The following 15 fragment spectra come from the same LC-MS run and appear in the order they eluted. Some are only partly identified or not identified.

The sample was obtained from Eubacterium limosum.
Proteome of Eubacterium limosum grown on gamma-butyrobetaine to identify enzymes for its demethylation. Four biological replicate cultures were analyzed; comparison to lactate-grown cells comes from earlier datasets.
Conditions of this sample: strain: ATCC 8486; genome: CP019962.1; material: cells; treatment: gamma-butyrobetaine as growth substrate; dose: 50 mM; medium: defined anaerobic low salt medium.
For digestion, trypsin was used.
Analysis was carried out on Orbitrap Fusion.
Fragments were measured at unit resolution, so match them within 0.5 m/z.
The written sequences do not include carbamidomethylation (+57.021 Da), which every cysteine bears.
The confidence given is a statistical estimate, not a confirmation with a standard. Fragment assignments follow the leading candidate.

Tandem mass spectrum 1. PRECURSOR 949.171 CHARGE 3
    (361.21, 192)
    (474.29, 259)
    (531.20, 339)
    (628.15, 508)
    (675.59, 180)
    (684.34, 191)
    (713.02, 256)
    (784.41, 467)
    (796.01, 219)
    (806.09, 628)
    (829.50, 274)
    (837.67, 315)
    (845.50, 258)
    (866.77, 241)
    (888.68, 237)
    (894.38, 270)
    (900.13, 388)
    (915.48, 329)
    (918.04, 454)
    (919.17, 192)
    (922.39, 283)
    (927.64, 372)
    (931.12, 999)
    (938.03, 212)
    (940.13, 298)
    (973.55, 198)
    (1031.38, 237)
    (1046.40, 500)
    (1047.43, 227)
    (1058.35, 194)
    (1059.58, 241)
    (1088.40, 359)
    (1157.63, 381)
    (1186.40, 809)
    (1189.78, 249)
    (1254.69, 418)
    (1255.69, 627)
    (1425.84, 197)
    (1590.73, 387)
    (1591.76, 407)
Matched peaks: y3 +DAR 361.21; y4 +L 474.29; y5 +G 531.20; y11 1157.63; y12 +P 1254.69; y13++ +L 684.34; y14++ +G 713.02; y16++ +SV 806.09; y18++ +ST 900.13; y19++ +F 973.55; y20++ +D 1031.38; b7 784.41; b9 +DF 1046.40; b15 1590.73; b15++ 796.01; b17++ +PV 894.38; b23++ 1186.40; y13-H2O++ 675.59; b9 isotope 1047.43; b15 isotope 1591.76
Candidate peptides:
1. AEIEEVLDFSTSVGLPVTLAEIGLDAR selected as M+1	probable
Molecular formula: C126H206N30O44
Theoretical neutral mass: 2843.4804 Da
Bond coverage: 12 of 26
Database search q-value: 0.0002

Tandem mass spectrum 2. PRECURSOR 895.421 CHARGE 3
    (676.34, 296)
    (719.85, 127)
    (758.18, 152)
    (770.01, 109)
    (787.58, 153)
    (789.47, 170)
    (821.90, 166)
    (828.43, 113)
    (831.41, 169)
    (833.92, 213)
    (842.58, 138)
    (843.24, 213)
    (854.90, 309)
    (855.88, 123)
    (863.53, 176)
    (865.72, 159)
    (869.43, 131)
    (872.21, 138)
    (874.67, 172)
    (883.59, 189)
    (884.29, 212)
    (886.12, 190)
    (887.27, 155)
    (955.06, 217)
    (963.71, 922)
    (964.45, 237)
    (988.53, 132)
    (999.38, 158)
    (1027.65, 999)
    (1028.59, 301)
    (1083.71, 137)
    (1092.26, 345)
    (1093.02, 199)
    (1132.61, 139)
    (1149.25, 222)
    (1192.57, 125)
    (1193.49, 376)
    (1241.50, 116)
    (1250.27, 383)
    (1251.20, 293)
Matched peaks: y7 787.58; y10 +GSG 988.53; y14++ 719.85; y15++ +T 770.01; y17++ +TQ 884.29; y19++ +GT 963.71; y21++ +GA 1027.65; y23++ +NE 1149.25; y24++ +S 1192.57; y25++ +D 1250.27; b8 758.18; y16++ or y25+++ 833.92; b11-H2O or y20++ 999.38; y22++ or b23++ 1092.26
Candidate peptides:
1. ALDSNEGAGTTQTYNDGGSGDGNIIKK selected as M+1	secure
Molecular formula: C109H175N33O46
Theoretical neutral mass: 2682.2369 Da
Bond coverage: 10 of 26
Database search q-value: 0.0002

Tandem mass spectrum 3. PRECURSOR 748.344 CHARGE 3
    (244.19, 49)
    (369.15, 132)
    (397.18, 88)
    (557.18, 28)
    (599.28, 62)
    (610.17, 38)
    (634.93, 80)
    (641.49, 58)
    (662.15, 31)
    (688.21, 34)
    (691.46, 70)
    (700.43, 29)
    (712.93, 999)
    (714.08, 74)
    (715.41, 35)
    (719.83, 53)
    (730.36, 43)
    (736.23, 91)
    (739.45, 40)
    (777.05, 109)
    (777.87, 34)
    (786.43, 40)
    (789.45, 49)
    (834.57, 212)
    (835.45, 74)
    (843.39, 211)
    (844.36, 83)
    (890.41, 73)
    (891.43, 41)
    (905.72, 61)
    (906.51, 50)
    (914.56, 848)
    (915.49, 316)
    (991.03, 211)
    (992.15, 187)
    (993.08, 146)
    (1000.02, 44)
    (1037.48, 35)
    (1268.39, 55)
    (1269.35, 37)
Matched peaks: y2 +PK 244.19; y6 715.41; y7 +A 786.43; y8 +G 843.39; y13++ 712.93; y15++ +GA 777.05; y16++ +D 834.57; y17++ +C 914.56; y17+++ 610.17; b13++ 700.43; b19++ 1000.02; y14-H2O++ 739.45; b4-H2O 397.18; b5-H2O 557.18; b11-H2O++ 599.28; b12-H2O++ 634.93; b13-H2O++ 691.46; b14-H2O++ 719.83; b19-H2O++ 991.03; y8 isotope 844.36
Candidate peptides:
1. EEGVCDGAHIM[+15.9949]AIGAEENVPK selected as M+1	probable
Molecular formula: C92H148N26O35S2
Theoretical neutral mass: 2241.0042 Da
Bond coverage: 8 of 20
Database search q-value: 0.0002

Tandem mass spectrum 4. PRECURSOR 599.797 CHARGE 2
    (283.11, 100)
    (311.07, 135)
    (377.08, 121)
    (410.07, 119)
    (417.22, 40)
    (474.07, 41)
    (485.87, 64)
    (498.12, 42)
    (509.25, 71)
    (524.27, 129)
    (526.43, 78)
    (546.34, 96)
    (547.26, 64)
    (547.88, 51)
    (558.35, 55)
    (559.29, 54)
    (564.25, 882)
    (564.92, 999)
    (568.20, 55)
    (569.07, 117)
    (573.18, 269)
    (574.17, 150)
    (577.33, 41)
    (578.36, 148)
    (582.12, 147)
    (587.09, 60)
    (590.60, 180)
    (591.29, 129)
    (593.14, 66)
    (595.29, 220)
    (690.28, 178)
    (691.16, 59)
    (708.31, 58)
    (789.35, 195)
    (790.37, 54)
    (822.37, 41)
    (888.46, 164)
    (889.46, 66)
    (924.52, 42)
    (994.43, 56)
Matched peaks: y4 524.27; y5 +A 595.29; y6 +I 708.31; y9 +N[+0.9840]GN 994.43; y10++ +G 526.43; y5-H2O 577.33; y5-NH3 578.36; y6-H2O 690.28; b5-NH3 474.07; b6-NH3 587.09; b4 or y3 377.08; prec-H2O++ 590.60; y6-H2O isotope 691.16
Candidate peptides:
1. FGN[+0.9840]GNIAFTTR	probable
Molecular formula: C53H79N15O17
Theoretical neutral mass: 1197.5778 Da
Bond coverage: 5 of 10
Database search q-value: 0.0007

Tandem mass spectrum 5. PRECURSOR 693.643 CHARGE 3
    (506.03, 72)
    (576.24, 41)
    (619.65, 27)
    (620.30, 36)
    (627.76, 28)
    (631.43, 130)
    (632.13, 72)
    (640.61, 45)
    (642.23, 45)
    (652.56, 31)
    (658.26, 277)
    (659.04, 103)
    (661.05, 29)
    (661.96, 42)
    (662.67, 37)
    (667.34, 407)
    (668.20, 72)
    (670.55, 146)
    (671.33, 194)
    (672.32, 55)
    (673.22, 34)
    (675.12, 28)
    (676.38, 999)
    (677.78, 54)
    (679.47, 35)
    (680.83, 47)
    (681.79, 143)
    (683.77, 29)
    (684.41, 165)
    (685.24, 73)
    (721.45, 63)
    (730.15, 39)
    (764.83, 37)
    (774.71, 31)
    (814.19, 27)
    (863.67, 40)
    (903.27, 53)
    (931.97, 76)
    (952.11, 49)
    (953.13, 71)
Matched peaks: y5 620.30
Candidate peptides:
1. VVSWYDNEN[+0.9840]SYTSQMVR	outside chance
2. VVSWYDN[+0.9840]ENSYTSQMVR	outside chance
The doubt is over which residue is modified.

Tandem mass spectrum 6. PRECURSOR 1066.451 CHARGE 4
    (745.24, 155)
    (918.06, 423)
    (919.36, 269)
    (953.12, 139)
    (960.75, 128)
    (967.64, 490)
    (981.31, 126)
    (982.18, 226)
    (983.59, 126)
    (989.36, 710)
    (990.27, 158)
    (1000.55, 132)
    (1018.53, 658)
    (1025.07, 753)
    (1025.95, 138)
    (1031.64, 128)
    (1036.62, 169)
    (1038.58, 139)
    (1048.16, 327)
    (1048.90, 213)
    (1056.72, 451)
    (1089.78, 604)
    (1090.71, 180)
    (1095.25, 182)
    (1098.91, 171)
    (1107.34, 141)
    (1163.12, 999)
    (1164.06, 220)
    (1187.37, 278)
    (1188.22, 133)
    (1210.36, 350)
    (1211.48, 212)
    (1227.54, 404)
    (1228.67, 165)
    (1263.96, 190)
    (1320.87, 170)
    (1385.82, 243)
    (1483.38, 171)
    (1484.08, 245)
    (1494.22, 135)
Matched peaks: y9 1048.16; y13++ 745.24; y16++ +TDE 918.06; y17++ +V 967.64; y18++ +D 1025.07; y19++ +E 1089.78; y20++ +F 1163.12; y21++ +E 1227.54; y23++ +DA 1320.87; y26++ +PVE 1483.38; y26+++ 989.36; y28+++ +DS 1056.72; y31+++ +DYN 1187.37; b8 981.31; b9 +N 1095.25; b10 +D 1210.36; b19++ 1107.34; b10 isotope 1211.48
Candidate peptides:
1. ESQETQDYNDSPVEDAEFEDVTDENVEVGEEVDEDKK selected as M+1	probable
Molecular formula: C175H261N43O81
Theoretical neutral mass: 4260.7626 Da
Bond coverage: 14 of 36
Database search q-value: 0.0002

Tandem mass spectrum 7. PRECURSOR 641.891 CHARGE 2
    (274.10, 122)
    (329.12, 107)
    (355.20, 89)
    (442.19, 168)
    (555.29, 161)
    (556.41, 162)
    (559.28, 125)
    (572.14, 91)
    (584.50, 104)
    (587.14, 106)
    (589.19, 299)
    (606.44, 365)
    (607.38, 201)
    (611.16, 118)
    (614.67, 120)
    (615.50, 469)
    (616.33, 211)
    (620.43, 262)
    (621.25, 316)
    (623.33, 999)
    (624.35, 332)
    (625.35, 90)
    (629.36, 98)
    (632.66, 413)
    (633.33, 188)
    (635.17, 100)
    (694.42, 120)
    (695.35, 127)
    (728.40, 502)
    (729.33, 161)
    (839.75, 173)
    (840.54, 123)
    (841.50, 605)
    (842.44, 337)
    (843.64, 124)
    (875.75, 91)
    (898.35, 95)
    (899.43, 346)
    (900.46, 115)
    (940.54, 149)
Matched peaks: y7 728.40; y8 +L 841.50; y9 +V 940.54; b4 442.19; b5 +L 555.29; prec-H2O++ 632.66; y7 isotope 729.33; y8 isotope 842.44
Candidate peptides:
1. IN[+0.9840]NVLGQVLLAK	uncertain
2. INN[+0.9840]VLGQVLLAK	outside chance
The doubt is over which residue is modified.

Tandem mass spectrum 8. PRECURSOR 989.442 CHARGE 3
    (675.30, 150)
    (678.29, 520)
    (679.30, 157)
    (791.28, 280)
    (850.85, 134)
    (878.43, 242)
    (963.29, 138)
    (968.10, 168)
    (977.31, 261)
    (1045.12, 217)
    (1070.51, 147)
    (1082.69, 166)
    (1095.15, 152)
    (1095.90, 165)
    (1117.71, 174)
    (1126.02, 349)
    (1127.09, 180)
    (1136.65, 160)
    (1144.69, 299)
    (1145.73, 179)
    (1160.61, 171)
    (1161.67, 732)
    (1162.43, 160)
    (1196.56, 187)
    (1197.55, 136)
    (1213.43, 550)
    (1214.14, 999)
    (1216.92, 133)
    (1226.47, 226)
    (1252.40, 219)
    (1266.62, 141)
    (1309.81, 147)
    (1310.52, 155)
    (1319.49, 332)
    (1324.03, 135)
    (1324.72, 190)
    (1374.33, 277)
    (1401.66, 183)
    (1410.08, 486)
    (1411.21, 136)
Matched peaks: y6 678.29; y7 +L 791.28; y11 1196.56; y16++ 850.85; y21++ 1126.02; y22++ +A 1161.67; y25++ +SVE 1319.49; b9 878.43; b23++ 1144.69; b28++ 1410.08; b13 or y24-H2O++ 1266.62; y6 isotope 679.30; y11 isotope 1197.55
Candidate peptides:
1. GGDVSVEAYTDTASGEMVNSGFLN[+0.9840]GMEVK selected as M+1	outside chance

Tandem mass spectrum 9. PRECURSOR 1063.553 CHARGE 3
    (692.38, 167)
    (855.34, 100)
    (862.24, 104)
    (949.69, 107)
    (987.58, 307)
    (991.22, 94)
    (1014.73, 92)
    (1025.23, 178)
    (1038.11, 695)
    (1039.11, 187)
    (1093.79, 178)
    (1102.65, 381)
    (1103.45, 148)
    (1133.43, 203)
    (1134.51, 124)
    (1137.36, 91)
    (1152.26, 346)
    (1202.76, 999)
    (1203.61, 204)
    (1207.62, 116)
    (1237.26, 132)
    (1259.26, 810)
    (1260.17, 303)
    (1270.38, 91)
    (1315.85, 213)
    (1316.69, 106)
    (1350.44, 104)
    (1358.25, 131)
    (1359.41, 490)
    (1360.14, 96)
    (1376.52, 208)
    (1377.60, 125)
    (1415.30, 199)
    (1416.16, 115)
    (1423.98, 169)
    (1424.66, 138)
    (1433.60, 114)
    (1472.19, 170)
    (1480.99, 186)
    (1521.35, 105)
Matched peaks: y10 1207.62; y14++ 855.34; y17++ +PLR 1038.11; y18++ +E 1102.65; y19++ +V 1152.26; y20++ +T 1202.76; y21++ +I 1259.26; y22++ +L 1315.85; y23++ +S 1359.41; y24++ +E 1423.98; y24+++ 949.69; y25+++ +L 987.58; y26+++ +I 1025.23; b15++ 862.24; b17++ +EE 991.22; b23++ 1358.25; b26++ +INV 1521.35; b26+++ 1014.73
Candidate peptides:
1. DILESLITVEPLRKDEETEENFNINVK selected as M+1	secure
Molecular formula: C139H227N35O50
Theoretical neutral mass: 3186.6296 Da
Bond coverage: 15 of 26
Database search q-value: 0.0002

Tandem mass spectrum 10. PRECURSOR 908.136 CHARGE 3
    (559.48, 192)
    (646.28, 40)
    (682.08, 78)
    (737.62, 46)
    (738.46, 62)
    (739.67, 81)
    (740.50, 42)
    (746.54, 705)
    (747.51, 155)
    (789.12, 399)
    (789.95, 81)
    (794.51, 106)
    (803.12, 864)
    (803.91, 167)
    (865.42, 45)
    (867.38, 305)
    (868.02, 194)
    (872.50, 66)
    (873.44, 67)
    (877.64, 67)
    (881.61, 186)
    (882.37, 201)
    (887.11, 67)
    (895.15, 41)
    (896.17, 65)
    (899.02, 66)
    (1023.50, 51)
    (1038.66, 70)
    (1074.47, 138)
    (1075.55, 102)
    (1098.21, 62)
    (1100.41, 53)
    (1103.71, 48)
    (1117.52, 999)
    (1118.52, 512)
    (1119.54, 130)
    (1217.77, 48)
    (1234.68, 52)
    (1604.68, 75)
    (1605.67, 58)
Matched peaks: y5 646.28; y7 +NL 873.44; y9 +PF 1117.52; y9++ 559.48; b11 1234.68; b12++ +Q 682.08; b13++ +E 746.54; b14 +I 1604.68; b14++ 803.12; b18++ 1038.66; y9-NH3 1100.41; y18-H2O++ or y18-NH3++ 1074.47; y9 isotope 1118.52; b14 isotope 1605.67
Candidate peptides:
1. LQEADLSHNLIQEIPFNLEDINR selected as M+1	probable
Molecular formula: C119H189N33O40
Theoretical neutral mass: 2720.3770 Da
Bond coverage: 6 of 22
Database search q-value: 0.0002

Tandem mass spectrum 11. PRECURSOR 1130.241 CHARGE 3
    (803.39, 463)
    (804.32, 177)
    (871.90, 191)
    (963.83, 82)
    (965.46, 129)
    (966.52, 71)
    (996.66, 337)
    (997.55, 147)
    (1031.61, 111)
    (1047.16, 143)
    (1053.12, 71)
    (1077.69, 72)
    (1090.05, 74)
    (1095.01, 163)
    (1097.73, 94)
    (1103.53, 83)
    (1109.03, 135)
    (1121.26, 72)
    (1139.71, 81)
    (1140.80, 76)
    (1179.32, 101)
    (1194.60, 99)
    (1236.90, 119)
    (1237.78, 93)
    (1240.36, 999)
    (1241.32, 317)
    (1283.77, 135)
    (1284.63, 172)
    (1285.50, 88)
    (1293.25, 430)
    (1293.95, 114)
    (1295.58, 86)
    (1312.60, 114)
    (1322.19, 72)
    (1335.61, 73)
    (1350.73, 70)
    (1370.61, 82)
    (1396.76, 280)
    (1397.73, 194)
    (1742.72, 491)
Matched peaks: y7 803.39; y9 +DI 1031.61; y10 +Y 1194.60; y11 +T 1295.58; y18++ 996.66; y19++ +I 1053.12; y24++ 1312.60; y25++ +N[+0.9840] 1370.61; b12 1283.77; b13 +I 1396.76; b20++ 1047.16; b21++ +T 1097.73; b22++ +Y 1179.32; b23++ +D 1236.90; b24++ +I 1293.25; y20-NH3++ or y20-H2O++ 1109.03; y7 isotope 804.32; b13 isotope 1397.73
Candidate peptides:
1. IVHISVN[+0.9840]GYAVEIPLNEDGATYDIPSLTTER selected as M+1	probable
Molecular formula: C150H235N37O52
Theoretical neutral mass: 3386.6882 Da
Bond coverage: 9 of 30

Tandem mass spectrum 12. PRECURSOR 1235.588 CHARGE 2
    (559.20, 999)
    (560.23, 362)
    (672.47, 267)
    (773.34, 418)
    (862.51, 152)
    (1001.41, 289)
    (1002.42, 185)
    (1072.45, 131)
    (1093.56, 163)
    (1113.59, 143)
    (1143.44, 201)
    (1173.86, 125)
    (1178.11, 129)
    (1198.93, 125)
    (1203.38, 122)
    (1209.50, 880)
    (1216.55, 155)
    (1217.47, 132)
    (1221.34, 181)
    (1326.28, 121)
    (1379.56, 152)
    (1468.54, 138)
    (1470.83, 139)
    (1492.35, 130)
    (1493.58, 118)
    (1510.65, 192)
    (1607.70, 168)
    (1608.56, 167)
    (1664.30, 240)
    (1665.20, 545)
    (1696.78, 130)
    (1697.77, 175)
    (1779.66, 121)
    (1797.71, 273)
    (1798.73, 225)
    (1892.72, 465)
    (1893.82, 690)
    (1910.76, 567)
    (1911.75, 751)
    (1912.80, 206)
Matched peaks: y5 559.20; y6 +L 672.47; y7 +T 773.34; y9 +DL 1001.41; y10 +A 1072.45; y11 +A 1143.44; y15 1607.70; b7 862.51; b13 1468.54; b15 +DL 1696.78; b16 +T 1797.71; b17 +L 1910.76; b10-H2O 1221.34; b12-H2O 1379.56; b16-H2O 1779.66; b17-H2O 1892.72; y5 isotope 560.23; y9 isotope 1002.42; y15 isotope 1608.56; b16 isotope 1798.73; b17 isotope 1911.75
Candidate peptides:
1. DIDYIELDDFSAADLTLPEGEK selected as M+1	probable
Molecular formula: C109H165N23O42
Theoretical neutral mass: 2468.1482 Da
Bond coverage: 7 of 21
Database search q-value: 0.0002

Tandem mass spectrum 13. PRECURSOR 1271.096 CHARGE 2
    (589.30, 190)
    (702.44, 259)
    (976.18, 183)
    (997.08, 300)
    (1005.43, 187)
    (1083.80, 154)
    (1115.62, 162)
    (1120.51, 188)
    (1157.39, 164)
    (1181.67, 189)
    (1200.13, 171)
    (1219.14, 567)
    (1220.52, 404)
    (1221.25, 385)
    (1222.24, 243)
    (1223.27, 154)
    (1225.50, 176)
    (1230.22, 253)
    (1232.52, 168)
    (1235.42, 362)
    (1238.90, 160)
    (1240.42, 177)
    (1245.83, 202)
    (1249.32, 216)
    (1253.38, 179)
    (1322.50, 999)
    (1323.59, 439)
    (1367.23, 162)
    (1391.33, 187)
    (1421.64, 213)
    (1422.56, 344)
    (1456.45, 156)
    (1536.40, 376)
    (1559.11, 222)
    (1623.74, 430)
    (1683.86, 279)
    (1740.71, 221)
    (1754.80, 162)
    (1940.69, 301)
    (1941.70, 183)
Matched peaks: y5 589.30; y6 +L 702.44; y12 1322.50; y13 +V 1421.64; y14 +D 1536.40; y15 +S 1623.74; y16 +M 1754.80; y18 +GE 1940.69; b10 1005.43; b11 +D 1120.51; b14 +VN[+0.9840]G 1391.33; b17 +SFD 1740.71; y12 isotope 1323.59; y18 isotope 1941.70
Candidate peptides:
1. SGVMLIGEMSDVN[+0.9840]GSFDVLIDDAR	probable
Molecular formula: C107H173N27O40S2
Theoretical neutral mass: 2540.1775 Da
Bond coverage: 10 of 23
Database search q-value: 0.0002

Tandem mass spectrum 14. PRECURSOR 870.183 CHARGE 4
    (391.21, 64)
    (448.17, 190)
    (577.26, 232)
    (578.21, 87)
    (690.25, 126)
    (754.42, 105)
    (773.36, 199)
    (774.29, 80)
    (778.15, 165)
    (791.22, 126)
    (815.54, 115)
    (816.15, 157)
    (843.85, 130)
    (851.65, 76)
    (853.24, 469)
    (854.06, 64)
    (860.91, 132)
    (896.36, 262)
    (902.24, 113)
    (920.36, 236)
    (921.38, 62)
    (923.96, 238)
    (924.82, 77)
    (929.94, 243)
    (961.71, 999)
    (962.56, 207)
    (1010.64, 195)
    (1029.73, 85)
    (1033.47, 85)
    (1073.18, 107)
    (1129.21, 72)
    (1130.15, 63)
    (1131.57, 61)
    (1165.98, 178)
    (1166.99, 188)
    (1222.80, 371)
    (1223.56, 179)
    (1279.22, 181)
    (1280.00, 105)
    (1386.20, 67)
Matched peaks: y3 +DEK 391.21; y4 +G 448.17; y5 +E 577.26; y6 +L 690.25; y7 +T 791.22; y8 +E 920.36; y9 +I 1033.47; b22++ 1073.18; b24++ +DA 1165.98; b25++ +L 1222.80; b26++ +I 1279.22; b8 or y7-H2O 773.36; b19++ or y26+++ 902.24; y5 isotope 578.21; y8 isotope 921.38
Candidate peptides:
1. AGVEEGMVPGGGSAFIETLDKVDALIETLEGDEK selected as M+1	probable
Molecular formula: C150H242N36O56S
Theoretical neutral mass: 3475.6916 Da
Bond coverage: 9 of 33
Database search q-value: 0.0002

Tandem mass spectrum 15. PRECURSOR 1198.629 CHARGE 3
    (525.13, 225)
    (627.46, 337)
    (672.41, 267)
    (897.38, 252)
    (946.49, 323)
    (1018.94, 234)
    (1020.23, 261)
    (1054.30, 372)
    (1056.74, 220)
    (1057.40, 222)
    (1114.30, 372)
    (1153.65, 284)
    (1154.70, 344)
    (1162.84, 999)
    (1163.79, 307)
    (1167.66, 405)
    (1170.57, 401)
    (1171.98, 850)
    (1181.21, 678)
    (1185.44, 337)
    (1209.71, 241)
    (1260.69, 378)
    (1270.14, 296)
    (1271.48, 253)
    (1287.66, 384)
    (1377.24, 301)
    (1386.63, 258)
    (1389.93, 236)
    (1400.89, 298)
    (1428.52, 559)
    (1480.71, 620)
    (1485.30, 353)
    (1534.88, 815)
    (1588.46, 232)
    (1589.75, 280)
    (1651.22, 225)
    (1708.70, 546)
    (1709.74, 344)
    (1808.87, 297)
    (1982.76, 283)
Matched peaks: y5 525.13; y6 +F 672.41; y11 1287.66; y12 +V 1386.63; y20++ 1057.40; y22++ +II 1170.57; y24++ +MA 1271.48; b13 1480.71; b17 1808.87; b19++ +EV 1018.94; b20++ +A 1054.30; b22++ +VV 1153.65; b24++ +DV 1260.69; b28++ 1534.88; y10-H2O 1154.70
Candidate peptides:
1. IAGN[+0.9840]FYQQEMAIITGAVEVAVVDVQCIFPALPK selected as M+1	uncertain
2. IAGNFYQ[+0.9840]QEMAIITGAVEVAVVDVQCIFPALPK selected as M+1	outside chance
3. IAGNFYQQ[+0.9840]EMAIITGAVEVAVVDVQCIFPALPK selected as M+1	outside chance